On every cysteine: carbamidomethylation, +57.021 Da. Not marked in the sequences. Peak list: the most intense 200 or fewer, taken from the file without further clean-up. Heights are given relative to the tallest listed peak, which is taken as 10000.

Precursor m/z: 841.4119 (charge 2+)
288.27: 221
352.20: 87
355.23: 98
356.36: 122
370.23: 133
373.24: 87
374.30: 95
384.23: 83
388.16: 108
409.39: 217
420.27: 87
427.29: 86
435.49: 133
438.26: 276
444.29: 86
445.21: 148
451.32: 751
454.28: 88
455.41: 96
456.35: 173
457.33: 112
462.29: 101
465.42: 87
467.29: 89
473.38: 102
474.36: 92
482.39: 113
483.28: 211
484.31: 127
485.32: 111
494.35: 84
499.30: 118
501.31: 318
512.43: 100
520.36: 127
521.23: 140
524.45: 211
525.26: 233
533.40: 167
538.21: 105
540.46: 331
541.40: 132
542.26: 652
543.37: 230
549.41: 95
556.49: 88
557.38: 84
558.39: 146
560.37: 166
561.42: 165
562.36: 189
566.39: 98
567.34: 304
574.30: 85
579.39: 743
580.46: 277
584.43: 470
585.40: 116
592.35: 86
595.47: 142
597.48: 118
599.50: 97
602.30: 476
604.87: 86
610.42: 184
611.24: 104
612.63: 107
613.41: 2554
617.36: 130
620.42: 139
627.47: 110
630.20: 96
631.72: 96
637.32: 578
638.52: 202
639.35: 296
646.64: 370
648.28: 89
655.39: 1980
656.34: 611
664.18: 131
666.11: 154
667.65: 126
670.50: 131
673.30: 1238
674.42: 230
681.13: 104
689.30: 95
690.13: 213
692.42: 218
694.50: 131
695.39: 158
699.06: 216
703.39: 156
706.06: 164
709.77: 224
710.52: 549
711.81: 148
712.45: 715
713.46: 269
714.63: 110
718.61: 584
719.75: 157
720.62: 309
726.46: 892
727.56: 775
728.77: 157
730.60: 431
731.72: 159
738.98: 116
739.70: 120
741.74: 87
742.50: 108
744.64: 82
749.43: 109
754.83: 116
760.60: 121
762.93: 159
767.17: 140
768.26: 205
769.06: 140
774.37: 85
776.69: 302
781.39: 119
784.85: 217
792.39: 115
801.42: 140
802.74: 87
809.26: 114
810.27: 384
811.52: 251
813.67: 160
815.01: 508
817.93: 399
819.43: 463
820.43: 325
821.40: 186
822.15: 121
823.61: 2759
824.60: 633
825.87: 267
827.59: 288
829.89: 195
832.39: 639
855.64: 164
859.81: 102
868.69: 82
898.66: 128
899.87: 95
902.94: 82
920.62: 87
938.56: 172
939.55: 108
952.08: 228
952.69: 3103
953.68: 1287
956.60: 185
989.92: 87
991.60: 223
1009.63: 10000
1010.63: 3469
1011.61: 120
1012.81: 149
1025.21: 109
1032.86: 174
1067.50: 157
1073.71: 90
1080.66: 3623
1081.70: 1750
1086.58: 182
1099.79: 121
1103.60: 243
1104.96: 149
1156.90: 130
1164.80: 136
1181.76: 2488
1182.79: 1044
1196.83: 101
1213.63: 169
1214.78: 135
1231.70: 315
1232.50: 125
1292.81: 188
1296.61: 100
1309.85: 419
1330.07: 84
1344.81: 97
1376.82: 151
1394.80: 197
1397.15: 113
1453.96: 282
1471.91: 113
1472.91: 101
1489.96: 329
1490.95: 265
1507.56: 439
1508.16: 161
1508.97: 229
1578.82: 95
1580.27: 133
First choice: IDGSQTAGPEFQYIR (almost certain, 99%)
Elemental formula: C74H112N20O25; Theoretical neutral mass: 1680.8107 Da; Precursor error: -0.9 ppm; Intensity explained: 51%; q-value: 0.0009
Explained peaks: 288.27 is y2, 451.32 is y3, 579.39 is y4, 726.46 is y5, 952.69 is y7, 1009.63 is y8, 1080.66 is y9, 1181.76 is y10, 1309.85 is y11, 699.06 is y12++, 501.31 is b5, 602.30 is b6, 673.30 is b7, 827.59 is b9, 1103.60 is b11, 1231.70 is b12, 991.60 is y8-H2O, 483.28 is b5-H2O, 584.43 is b6-H2O, 712.45 is b8-H2O, 655.39 is b7-H2O or y11++, 580.46 is y4 13C, 585.40 is b6-H2O 13C, 674.42 is b7 13C, 953.68 is y7 13C, 1010.63 is y8 13C, 1081.70 is y9 13C, 1182.79 is y10 13C

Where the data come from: Sample origin: Sus scrofa domesticus. Experimental condition: material: decellularized breast fatty tissue extracellular matrix. The digestion used trypsin. Instrument: LTQ Orbitrap Elite. MS2 resolution: low (0.5 m/z tolerance).